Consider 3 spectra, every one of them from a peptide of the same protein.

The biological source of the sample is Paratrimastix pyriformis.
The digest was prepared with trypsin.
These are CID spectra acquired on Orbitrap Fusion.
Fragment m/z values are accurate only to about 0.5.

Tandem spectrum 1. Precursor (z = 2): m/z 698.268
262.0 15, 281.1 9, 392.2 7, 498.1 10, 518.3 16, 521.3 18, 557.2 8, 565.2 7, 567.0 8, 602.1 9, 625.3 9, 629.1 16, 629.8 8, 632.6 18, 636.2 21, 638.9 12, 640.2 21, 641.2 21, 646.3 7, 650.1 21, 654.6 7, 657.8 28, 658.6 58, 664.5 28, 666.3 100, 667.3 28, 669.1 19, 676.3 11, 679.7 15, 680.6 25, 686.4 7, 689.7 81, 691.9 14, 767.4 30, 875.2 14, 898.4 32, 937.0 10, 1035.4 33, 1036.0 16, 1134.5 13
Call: NM[Oxidation]VHMMDEC[Carbamidomethyl]GR (very strong, 99%)
Peak assignments:
b2 262.0
y3 392.2
b4 498.1
y8(2+) 518.3
y4 521.3
b5 629.1
y5 636.2
precursor-H2O(2+) 689.7
y6 767.4
b7 875.2
y7 898.4
y8 1035.4
y9 1134.5

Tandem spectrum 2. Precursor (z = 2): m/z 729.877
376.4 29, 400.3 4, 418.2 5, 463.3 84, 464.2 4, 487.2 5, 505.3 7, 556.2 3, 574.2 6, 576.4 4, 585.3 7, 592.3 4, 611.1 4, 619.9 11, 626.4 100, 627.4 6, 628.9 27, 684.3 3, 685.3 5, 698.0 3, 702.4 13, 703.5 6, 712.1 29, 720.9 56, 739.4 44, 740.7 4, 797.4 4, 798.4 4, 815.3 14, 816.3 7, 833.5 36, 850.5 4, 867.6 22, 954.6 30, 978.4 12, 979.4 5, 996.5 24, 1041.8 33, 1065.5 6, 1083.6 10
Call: MASQSSQLYSK[TMT6plex] (very strong, 99%)
Peak assignments:
y1 376.4
b4-H2O 400.3
b4 418.2
y2 463.3
y2+i 464.2
b5-H2O 487.2
b5 505.3
b6-H2O 574.2
b6 592.3
y9-H2O(2+) 619.9
y3 626.4
y3+i 627.4
y9(2+) 628.9
b7-H2O 702.4
precursor-H2O(2+) 720.9
y4 739.4
b8-H2O 815.3
b8 833.5
y5-NH3 850.5
y5 867.6
y6 954.6
b9-H2O 978.4
b9 996.5
y7 1041.8
b10-H2O 1065.5
b10 1083.6

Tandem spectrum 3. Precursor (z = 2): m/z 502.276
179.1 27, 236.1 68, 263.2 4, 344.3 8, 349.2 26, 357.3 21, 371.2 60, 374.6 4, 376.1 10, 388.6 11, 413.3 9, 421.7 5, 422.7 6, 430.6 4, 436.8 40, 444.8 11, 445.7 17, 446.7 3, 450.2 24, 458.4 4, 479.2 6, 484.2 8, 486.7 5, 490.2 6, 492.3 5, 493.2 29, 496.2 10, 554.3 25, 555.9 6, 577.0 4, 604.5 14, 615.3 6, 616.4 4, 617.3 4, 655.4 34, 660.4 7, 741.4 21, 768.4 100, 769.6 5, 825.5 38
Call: [TMT6plex]-NPITIGC[Carbamidomethyl] (very strong, 98%)
Peak assignments:
y1 179.1
y2 236.1
b1 344.3
y3 349.2
a2 413.3
y4 450.2
precursor-H2O(2+) 493.2
b3 554.3
b4 655.4
y6 660.4
b5 768.4
b5+i 769.6
b6 825.5

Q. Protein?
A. NAD(P) transhydrogenase, mitochondrial (PAPYR_8461, B0F474).

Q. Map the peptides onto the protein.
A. MASQSSQLYSK (860-870), NMVHMMDECGR (871-881), NPITIGC (892-898).

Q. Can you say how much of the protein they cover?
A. 29 out of 1151 residues (3%).